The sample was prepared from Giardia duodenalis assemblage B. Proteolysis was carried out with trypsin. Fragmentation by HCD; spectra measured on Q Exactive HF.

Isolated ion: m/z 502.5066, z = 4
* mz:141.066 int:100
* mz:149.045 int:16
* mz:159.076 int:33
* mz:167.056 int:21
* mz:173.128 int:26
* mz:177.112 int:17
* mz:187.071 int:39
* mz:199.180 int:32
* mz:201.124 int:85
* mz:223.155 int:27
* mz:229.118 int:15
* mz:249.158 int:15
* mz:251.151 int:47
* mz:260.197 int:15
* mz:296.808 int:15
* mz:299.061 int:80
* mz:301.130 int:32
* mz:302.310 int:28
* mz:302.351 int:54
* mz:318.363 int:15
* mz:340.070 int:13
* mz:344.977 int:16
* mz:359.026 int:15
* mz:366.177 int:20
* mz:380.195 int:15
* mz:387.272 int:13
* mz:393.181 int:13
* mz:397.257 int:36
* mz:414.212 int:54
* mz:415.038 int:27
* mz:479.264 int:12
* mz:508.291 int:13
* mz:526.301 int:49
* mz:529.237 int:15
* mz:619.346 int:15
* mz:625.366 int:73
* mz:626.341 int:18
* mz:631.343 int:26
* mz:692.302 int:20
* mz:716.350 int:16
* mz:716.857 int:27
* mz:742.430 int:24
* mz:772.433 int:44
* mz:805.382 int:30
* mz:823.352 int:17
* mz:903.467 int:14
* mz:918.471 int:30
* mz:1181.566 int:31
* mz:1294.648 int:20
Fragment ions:
* 260.197 = y2 +LK
* 397.257 = y3 +H
* 526.301 = y4 +E
* 625.366 = y5 +V
* 772.433 = y6 +F
* 903.467 = y7 +M
* 1181.566 = y9 +YD
* 1294.648 = y10 +L
* 716.350 = y11++ +H
* 187.071 = b2 +AD
* 508.291 = y4-H2O
* 159.076 = a2
* 366.177 = internal-VEH
* 380.195 = internal-EHL
* 414.212 = internal-IYH
* 479.264 = internal-VEHL
* 529.237 = internal-HLYD
* 716.857 = y11++ 13C
Peptide: ADIIYHLYDMFVEHLK
Assignment confidence: confident, 99%
Next best: nothing close
Mods: none
Theoretical neutral mass: 2005.9972 Da
Intensity explained: 37%
Bond coverage: 10 of 15
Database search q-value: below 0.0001
Protein: Translation initiation factor IF-2 (QR46_1956, A0A132NWH1)
Organism: Giardia duodenalis
Order not shown by the fragments: A1-D2, I3-Y5, Y8-D9, L15-K16